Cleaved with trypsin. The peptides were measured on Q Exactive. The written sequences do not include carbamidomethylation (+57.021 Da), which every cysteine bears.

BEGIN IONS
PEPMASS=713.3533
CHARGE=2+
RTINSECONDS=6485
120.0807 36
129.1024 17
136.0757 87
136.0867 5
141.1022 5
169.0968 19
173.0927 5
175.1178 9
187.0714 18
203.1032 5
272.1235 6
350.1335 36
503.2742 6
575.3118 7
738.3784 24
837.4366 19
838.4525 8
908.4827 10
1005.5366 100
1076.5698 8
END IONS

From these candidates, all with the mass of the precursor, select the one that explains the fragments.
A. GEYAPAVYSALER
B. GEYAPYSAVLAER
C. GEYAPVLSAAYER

Candidate A: GEYAPAVYSALER.

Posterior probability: 0.99
Fragment annotation: 1005.5366 is y9 | 136.0757 is imm(Y) | 350.1335 is b3 | 738.3784 is y6 | 837.4366 is y7 | 169.0968 is int. AP | 187.0714 is b2 | 908.4827 is y8 | 175.1178 is y1 | 1076.5698 is y10 | 575.3118 is y5 | 503.2742 is y9²⁺ | 141.1022 is int. AP-CO